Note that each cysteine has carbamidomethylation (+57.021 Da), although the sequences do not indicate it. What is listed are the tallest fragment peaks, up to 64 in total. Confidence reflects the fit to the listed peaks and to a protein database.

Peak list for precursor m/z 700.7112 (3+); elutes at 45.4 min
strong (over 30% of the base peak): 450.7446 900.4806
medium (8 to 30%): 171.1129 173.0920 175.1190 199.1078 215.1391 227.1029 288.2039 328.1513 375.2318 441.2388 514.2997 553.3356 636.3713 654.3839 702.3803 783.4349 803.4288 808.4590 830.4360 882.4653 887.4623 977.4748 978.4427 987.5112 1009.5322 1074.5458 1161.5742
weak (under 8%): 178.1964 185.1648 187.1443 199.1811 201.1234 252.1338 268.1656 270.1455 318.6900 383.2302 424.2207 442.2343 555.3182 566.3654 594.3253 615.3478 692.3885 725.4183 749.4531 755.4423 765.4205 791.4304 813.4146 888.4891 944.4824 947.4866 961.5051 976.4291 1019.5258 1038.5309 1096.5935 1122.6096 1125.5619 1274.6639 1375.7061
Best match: TAPTALGITLSSSPTSTPELR [confident, 99%]
Mods: none | Calculated mass: 2099.1110 Da | Mass error: +0.4 ppm | Intensity explained: 66% | Cleavages seen: 16 of 20 | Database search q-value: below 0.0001 | Protein match: Multiple PDZ domain protein (MPDZ, O75970) | Position in protein: 342-362 | Organism: Homo sapiens | Neutral mass: 2099.112 Da
Peak assignments: 175.12 = y1, 288.20 = y2, 514.30 = y4, 615.35 = y5, 702.38 = y6, 803.43 = y7, 900.48 = y8, 450.74 = y8++, 987.51 = y9, 1074.55 = y10, 1161.57 = y11, 1274.66 = y12, 1375.71 = y13, 173.09 = b2, 270.15 = b3, 442.23 = b5, 555.32 = b6, 725.42 = b8, 882.47 = y8-H2O, 252.13 = b3-H2O, 424.22 = b5-H2O, 594.33 = b7-H2O, 808.46 = b9-H2O, 171.11 = int. LG, 187.14 = int. IT-CO, 199.11 = int. PT, 201.12 = int. LS, 215.14 = int. IT, 227.10 = int. PE, 328.15 = int. TPE, 383.23 = int. PTAL, 441.24 = int. TPEL, 553.34 = int. PTALGI

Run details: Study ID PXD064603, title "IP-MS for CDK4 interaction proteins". The sample derives from Homo sapiens. Sample details: strain: HEK-293T; material: cells; genotype: Flag-CDK4 overexpression; treatment: anti-Flag immunoprecipitation; time: 48 h after transfection; extract: Flag M2-agarose pull-down, SDS-PAGE. Proteins were cut into peptides with trypsin. Tandem mass spectra were obtained on Orbitrap Fusion Lumos by means of HCD fragmentation.